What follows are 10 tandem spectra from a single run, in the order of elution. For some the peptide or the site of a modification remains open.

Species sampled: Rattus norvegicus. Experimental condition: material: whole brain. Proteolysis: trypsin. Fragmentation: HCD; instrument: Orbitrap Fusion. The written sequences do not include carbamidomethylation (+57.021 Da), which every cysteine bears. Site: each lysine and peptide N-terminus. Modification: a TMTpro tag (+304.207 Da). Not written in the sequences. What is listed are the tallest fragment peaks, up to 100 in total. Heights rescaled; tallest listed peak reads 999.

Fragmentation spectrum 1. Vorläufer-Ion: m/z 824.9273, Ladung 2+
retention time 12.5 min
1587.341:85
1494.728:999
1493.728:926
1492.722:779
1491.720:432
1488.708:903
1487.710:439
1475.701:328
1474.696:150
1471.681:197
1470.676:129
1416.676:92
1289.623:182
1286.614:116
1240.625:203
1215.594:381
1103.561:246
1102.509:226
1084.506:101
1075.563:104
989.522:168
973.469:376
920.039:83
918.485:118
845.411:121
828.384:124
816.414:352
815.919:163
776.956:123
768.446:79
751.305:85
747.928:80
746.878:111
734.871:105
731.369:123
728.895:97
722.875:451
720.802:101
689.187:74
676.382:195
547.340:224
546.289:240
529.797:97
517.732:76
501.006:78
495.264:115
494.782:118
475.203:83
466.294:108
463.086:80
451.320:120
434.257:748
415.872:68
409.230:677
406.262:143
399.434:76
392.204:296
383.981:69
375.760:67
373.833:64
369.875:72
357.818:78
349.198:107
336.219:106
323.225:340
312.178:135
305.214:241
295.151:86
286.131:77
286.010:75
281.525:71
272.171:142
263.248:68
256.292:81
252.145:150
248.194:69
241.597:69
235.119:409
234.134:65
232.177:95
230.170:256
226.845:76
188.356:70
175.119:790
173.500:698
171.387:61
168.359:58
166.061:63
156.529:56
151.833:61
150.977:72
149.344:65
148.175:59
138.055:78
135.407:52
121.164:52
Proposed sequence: ELEQNANHPHR
Chance of being right: 0.99
Could also be: none close
Calculated monoisotopic mass: 1647.8402 Da
Bond coverage: 10 of 10
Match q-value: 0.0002
Interpreted peaks:
175.119 → y1
295.151 → y2-NH3
305.214 → whole tag
312.178 → y2
392.204 → y3-NH3
406.262 → a1
409.230 → y3
434.257 → b1
546.289 → y4
547.340 → b2
676.382 → b3
731.369 → y6
815.919 → precursor-H2O²⁺
816.414 → precursor-NH3²⁺
828.384 → y7-NH3
845.411 → y7
918.485 → b5
973.469 → y8
989.522 → b6
1075.563 → a7
1084.506 → y9-H2O
1102.509 → y9
1103.561 → b7
1215.594 → y10
1240.625 → b8

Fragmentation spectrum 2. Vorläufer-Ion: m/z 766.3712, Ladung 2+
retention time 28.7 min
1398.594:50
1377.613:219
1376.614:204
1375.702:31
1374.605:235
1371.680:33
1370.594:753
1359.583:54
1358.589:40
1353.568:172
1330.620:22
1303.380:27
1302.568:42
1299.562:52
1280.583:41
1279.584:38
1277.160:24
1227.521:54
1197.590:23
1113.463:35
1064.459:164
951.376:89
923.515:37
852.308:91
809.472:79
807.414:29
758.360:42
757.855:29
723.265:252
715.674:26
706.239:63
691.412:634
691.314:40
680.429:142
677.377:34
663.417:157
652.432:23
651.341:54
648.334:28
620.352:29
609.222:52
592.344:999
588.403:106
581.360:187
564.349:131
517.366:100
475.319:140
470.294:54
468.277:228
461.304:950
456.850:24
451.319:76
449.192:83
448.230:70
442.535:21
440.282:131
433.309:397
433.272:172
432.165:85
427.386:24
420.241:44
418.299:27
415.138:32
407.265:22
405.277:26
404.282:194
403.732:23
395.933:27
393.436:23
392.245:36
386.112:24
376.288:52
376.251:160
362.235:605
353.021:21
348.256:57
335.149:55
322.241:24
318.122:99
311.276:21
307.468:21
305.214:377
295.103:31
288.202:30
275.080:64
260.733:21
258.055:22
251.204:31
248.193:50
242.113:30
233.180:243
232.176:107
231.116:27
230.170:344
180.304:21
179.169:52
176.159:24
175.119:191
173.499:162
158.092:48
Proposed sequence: YLVENCNCR
Chance of being right: 0.50
Could also be: YIVENCNCR, 0.50
The I/L forms fit the peaks equally well.
Interpreted peaks for the first candidate:
158.092 → y1-NH3
175.119 → y1
305.214 → whole tag
318.122 → y2-NH3
335.149 → y2
432.165 → y3-NH3
440.282 → a1
449.192 → y3
468.277 → b1
581.360 → b2
609.222 → y4
652.432 → a3
680.429 → b3
706.239 → y5-NH3
723.265 → y5
757.855 → precursor-NH3²⁺
758.360 → precursor-NH3²⁺ isotope
809.472 → b4
852.308 → y6
923.515 → b5
951.376 → y7
1064.459 → y8
1197.590 → b7

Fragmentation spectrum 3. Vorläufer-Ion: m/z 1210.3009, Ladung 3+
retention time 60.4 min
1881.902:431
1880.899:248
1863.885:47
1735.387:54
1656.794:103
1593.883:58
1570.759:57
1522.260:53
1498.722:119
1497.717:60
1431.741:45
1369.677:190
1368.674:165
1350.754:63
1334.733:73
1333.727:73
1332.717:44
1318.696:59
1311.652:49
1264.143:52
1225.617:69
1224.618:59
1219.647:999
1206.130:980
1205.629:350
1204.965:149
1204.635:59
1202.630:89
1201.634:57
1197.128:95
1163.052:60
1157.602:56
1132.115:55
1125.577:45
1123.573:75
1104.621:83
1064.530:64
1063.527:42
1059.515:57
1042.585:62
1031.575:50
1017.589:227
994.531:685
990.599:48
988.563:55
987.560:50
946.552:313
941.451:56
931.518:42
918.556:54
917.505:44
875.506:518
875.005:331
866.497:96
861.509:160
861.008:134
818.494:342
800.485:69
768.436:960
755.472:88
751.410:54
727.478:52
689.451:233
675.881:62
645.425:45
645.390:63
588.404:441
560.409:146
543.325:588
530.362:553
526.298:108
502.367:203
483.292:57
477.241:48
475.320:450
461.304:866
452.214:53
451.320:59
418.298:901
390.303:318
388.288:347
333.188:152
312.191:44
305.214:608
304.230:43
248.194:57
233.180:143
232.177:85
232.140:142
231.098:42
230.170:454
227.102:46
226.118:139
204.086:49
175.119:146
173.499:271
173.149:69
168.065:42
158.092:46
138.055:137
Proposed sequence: LGLTEQASDPKPGASAEGSTEPEPQPLTGR
Chance of being right: 0.99
Could also be: none close
Calculated monoisotopic mass: 3627.8877 Da
Bond coverage: 22 of 29
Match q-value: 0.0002
Interpreted peaks:
158.092 → y1-NH3
175.119 → y1
226.118 → int PQ
227.102 → int EP
231.098 → int TE
232.140 → y2
305.214 → whole tag
312.191 → int PLT
333.188 → y3
390.303 → a1
418.298 → b1
452.214 → int PEPQ
475.320 → b2
502.367 → int PK-CO
526.298 → y5-NH3
530.362 → int PK
543.325 → y5
560.409 → a3
588.404 → b3
645.390 → int DPK
689.451 → b4
751.410 → y7-NH3
755.472 → int PKPGA
768.436 → y7
800.485 → b5-H2O
818.494 → b5
866.497 → b11-NH3²⁺
875.005 → b11²⁺
875.506 → b11²⁺ isotope
918.556 → a6
946.552 → b6
987.560 → b14²⁺
994.531 → y9
1017.589 → b7
1104.621 → b8
1123.573 → y10
1201.634 → b9-H2O
1202.630 → b9-NH3
1204.635 → precursor-NH3³⁺
1204.965 → precursor-NH3³⁺ isotope
1205.629 → y21²⁺
1206.130 → y21²⁺ isotope
1219.647 → b9
1224.618 → y11
1225.617 → y11 isotope
1311.652 → y12
1368.674 → y13
1369.677 → y13 isotope
1497.717 → y14
1863.885 → y19-NH3
1880.899 → y19
1881.902 → y19 isotope

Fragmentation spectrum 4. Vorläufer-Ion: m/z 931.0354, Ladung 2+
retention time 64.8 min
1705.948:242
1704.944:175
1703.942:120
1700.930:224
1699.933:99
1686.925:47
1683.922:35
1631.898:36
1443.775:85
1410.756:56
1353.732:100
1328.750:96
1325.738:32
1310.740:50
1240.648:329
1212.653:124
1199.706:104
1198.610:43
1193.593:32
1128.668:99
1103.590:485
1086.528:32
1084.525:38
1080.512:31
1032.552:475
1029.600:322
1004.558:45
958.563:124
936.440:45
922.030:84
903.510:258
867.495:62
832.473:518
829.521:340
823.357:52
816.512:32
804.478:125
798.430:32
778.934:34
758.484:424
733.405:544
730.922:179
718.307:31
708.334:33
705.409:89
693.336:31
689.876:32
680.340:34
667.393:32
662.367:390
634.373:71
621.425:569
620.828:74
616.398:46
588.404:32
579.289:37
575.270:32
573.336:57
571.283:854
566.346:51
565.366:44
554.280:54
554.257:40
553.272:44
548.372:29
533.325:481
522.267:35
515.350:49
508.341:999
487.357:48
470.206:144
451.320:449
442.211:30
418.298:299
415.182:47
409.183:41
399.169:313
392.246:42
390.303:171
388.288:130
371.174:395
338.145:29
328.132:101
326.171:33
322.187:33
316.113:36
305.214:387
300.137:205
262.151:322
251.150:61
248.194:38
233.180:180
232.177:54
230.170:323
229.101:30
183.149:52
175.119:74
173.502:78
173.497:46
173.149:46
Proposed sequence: LDEAVAEAHLGK
Chance of being right: 0.99
Could also be: none close
Calculated monoisotopic mass: 1860.0602 Da
Bond coverage: 11 of 11
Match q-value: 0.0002
Interpreted peaks:
251.150 → int HL
305.214 → whole tag
316.113 → int DEA
322.187 → int AHL
338.145 → int EAH
390.303 → a1
409.183 → int AEAH
415.182 → int DEAV
418.298 → b1
451.320 → y1
508.341 → y2
533.325 → b2
620.828 → b9²⁺
621.425 → y3
634.373 → a3
662.367 → b3
705.409 → a4
733.405 → b4
758.484 → y4
804.478 → a5
829.521 → y5
832.473 → b5
903.510 → b6
922.030 → precursor-H2O²⁺
958.563 → y6
1004.558 → a7
1029.600 → y7
1032.552 → b7
1103.590 → b8
1128.668 → y8
1199.706 → y9
1212.653 → a9
1240.648 → b9
1310.740 → y10-H2O
1325.738 → a10
1328.750 → y10
1353.732 → b10
1410.756 → b11
1443.775 → y11

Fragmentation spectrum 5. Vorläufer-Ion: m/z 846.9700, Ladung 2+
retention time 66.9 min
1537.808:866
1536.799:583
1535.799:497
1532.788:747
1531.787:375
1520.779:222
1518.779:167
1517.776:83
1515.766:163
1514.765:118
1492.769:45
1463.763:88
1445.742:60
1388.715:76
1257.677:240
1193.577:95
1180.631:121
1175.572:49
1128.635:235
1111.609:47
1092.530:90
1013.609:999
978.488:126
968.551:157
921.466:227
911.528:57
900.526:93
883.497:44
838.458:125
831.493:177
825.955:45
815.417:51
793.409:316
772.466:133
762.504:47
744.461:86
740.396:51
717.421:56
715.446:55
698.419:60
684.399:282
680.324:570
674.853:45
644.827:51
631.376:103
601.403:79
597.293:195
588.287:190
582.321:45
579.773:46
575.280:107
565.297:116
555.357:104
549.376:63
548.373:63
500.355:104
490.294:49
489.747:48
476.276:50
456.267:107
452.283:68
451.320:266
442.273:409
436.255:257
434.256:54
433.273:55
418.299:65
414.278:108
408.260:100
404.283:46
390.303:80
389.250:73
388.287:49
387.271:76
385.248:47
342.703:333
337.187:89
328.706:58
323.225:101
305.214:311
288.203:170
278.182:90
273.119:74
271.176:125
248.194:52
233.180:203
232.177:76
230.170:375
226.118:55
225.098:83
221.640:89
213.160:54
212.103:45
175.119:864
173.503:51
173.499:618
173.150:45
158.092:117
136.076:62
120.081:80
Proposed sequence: MEDLQGNTLVIR
Chance of being right: 0.99
Could also be: none close
Calculated monoisotopic mass: 1691.9201 Da
Bond coverage: 11 of 11
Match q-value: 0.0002
Interpreted peaks:
158.092 → y1-NH3
175.119 → y1
271.176 → y2-NH3
273.119 → int GNT
288.203 → y2
305.214 → whole tag
387.271 → y3
408.260 → a1
436.255 → b1
500.355 → y4
565.297 → b2
601.403 → y5
680.324 → b3
698.419 → y6-NH3
715.446 → y6
772.466 → y7
793.409 → b4
838.458 → precursor-NH3²⁺
883.497 → y8-NH3
900.526 → y8
921.466 → b5
978.488 → b6
1013.609 → y9
1092.530 → b7
1111.609 → y10-NH3
1128.635 → y10
1175.572 → b8-H2O
1193.577 → b8
1257.677 → y11
1388.715 → b10-NH3

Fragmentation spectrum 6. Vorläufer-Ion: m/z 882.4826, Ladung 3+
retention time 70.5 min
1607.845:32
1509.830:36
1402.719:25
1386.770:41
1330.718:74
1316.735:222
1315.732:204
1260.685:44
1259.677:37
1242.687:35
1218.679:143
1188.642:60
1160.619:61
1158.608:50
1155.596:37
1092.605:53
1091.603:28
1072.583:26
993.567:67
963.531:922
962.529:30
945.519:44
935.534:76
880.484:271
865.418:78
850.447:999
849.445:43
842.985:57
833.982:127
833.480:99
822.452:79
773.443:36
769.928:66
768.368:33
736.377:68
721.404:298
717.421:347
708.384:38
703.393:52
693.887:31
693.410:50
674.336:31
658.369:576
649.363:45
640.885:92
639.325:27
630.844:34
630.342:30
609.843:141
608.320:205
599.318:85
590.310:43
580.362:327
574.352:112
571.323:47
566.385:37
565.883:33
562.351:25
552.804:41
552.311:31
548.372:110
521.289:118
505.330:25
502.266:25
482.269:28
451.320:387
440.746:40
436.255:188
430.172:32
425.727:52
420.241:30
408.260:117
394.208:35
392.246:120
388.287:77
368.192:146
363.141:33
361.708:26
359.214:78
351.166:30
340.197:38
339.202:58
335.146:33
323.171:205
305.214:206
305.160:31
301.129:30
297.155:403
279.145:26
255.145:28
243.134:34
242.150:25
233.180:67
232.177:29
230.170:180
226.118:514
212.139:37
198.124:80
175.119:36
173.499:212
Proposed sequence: SESLELPQAAPPQIYHEK
Chance of being right: 0.99
Could also be: none close
Calculated monoisotopic mass: 2644.4358 Da
Bond coverage: 15 of 17
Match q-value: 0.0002
Interpreted peaks:
198.124 → int PQ-CO
226.118 → int PQ
242.150 → int QI
243.134 → int LE
297.155 → int PQA
301.129 → int YH
305.214 → whole tag
323.171 → int PPQ
339.202 → int LPQ
359.214 → y3²⁺
368.192 → int PQAA
392.246 → b1
394.208 → int APPQ
430.172 → int YHE
436.255 → int PPQI
440.746 → y4²⁺
451.320 → y1
502.266 → int PQIY
521.289 → b2
552.311 → y6-H2O²⁺
552.804 → y6-NH3²⁺
562.351 → y2-H2O
580.362 → y2
590.310 → b3-H2O
599.318 → int PPQIY
608.320 → b3
609.843 → y7²⁺
639.325 → int PQIYH
649.363 → y8-H2O²⁺
658.369 → y8²⁺
693.410 → a4
693.887 → y9²⁺
703.393 → b4-H2O
717.421 → y3
721.404 → b4
736.377 → int PPQIYH
768.368 → int PQIYHE
822.452 → a5
850.447 → b5
880.484 → y4
935.534 → a6
945.519 → b6-H2O
963.531 → b6
993.567 → y5
1188.642 → b8
1218.679 → y7
1259.677 → b9
1260.685 → b9 isotope
1315.732 → y8
1316.735 → y8 isotope
1330.718 → b10
1386.770 → y9

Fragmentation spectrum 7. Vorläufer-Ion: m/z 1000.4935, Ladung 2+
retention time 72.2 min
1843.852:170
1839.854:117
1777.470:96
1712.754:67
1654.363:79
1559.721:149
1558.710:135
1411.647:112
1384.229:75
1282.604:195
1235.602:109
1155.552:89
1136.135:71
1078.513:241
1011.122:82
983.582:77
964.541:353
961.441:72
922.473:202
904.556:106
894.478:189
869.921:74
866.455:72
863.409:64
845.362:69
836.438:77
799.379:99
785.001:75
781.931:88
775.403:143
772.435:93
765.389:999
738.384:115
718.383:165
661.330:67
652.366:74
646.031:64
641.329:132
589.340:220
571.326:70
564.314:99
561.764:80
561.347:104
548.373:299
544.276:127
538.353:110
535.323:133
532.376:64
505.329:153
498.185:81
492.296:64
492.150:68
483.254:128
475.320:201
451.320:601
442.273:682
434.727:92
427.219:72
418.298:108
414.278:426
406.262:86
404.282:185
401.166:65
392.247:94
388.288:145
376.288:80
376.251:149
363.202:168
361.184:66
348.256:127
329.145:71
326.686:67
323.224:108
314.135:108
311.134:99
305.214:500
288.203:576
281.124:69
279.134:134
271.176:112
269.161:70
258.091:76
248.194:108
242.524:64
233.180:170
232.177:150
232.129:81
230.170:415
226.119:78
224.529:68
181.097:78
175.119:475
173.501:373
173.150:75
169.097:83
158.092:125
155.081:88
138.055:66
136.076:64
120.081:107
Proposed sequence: HFEGFPTDSNFELR
Chance of being right: 0.99
Could also be: none close
Calculated monoisotopic mass: 1998.9760 Da
Bond coverage: 9 of 13
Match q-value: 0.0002
Interpreted peaks:
120.081 → imm. F
158.092 → y1-NH3
175.119 → y1
271.176 → y2-NH3
288.203 → y2
305.214 → whole tag
314.135 → int PTD
401.166 → int PTDS
414.278 → a1
442.273 → b1
561.347 → a2
564.314 → y4
571.326 → b2-H2O
589.340 → b2
661.330 → y5-NH3
718.383 → b3
765.389 → y6
775.403 → b4
894.478 → a5
922.473 → b5
1078.513 → y9
1235.602 → b8
1282.604 → y11
1411.647 → y12
1558.710 → y13
1559.721 → y13 isotope

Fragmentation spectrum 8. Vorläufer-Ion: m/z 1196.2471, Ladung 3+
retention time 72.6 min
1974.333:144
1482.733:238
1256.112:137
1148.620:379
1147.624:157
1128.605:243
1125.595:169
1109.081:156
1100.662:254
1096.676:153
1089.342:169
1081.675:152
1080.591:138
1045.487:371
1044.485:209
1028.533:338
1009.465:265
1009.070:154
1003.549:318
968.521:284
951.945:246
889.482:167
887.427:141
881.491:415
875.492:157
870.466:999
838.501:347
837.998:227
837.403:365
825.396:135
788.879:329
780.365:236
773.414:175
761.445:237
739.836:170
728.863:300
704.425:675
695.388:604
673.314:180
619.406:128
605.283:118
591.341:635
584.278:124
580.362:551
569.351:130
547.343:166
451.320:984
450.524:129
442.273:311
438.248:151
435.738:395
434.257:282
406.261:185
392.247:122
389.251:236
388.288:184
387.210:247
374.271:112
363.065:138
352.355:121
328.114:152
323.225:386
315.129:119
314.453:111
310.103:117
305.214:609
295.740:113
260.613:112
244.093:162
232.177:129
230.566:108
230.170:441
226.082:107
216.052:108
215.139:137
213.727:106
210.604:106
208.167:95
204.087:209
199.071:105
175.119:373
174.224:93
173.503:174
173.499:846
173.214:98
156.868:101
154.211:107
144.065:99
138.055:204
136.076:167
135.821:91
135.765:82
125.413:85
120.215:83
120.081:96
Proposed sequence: SQALGNQNSENEALLEGDDDTLSSVDEK
Chance of being right: 0.90
Could also be: none close
Calculated monoisotopic mass: 3585.7415 Da
Bond coverage: 11 of 27
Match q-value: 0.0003
Interpreted peaks:
305.214 → whole tag
315.129 → int NEA
392.247 → b1
451.320 → y1
580.362 → y2
591.341 → b3
695.388 → y3
704.425 → b4
761.445 → b5
875.492 → b6
881.491 → y5
968.521 → y6
1003.549 → b7

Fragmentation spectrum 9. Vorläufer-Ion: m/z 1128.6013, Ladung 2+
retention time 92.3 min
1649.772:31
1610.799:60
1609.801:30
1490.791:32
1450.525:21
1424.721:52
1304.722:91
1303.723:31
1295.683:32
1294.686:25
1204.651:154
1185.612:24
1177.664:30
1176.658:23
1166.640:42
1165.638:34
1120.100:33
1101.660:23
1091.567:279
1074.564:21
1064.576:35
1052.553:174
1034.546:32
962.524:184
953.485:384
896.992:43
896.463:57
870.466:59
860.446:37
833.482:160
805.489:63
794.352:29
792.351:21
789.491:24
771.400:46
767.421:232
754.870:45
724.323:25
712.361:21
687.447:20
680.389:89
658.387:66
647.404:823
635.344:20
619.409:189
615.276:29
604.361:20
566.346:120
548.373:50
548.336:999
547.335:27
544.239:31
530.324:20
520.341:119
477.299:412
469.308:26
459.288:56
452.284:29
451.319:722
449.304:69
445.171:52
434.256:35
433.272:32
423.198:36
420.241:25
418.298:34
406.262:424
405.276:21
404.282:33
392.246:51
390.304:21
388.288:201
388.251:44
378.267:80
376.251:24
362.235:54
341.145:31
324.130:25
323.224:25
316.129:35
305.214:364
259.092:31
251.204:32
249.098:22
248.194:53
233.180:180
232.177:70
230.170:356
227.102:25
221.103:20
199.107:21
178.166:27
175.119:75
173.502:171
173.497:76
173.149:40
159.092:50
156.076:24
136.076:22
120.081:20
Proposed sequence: TAAVWEEIVGESNDK
Chance of being right: 0.99
Could also be: none close
Calculated monoisotopic mass: 2255.1931 Da
Bond coverage: 14 of 14
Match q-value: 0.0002
Interpreted peaks:
159.092 → imm. W
259.092 → int EE
305.214 → whole tag
316.129 → int WE
378.267 → a1
406.262 → b1
445.171 → int WEE
449.304 → a2
451.319 → y1
459.288 → b2-H2O
477.299 → b2
520.341 → a3
530.324 → b3-H2O
544.239 → int VWEE
548.336 → b3
566.346 → y2
619.409 → a4
647.404 → b4
680.389 → y3
712.361 → y10²⁺
767.421 → y4
805.489 → a5
833.482 → b5
896.463 → y5
953.485 → y6
962.524 → b6
1034.546 → y7-H2O
1052.553 → y7
1091.567 → b7
1165.638 → y8
1166.640 → y8 isotope
1176.658 → a8
1177.664 → a8 isotope
1204.651 → b8
1294.686 → y9
1295.683 → y9 isotope
1303.723 → b9
1609.801 → y11

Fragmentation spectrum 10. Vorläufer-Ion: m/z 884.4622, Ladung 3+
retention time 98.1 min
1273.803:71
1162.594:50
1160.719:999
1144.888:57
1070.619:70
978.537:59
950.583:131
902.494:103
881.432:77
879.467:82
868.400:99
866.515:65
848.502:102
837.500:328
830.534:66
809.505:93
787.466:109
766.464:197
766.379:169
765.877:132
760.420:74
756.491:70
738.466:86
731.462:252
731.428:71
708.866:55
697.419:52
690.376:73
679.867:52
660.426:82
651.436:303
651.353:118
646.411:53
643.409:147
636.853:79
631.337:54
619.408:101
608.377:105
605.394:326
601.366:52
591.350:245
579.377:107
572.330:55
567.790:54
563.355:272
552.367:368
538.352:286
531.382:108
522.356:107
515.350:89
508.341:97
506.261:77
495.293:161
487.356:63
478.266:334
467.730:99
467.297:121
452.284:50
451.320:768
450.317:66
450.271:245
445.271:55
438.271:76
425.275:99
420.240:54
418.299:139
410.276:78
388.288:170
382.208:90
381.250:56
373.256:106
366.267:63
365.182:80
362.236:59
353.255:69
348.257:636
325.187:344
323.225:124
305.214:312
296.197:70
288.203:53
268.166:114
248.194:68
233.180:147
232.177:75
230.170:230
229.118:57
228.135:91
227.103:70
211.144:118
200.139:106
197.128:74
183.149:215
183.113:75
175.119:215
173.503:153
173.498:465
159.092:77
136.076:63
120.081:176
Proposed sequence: LLEAVEM[Oxidation]EEDDFTASLSK
Chance of being right: 0.90
Could also be: none close
Calculated monoisotopic mass: 2650.3545 Da
Bond coverage: 11 of 17
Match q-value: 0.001
Interpreted peaks:
120.081 → imm. F
305.214 → whole tag
418.299 → b1
451.320 → y1
531.382 → b2
538.352 → y2
651.436 → y3
660.426 → b3
708.866 → y10²⁺
731.462 → b4
738.466 → y4
809.505 → y5
830.534 → b5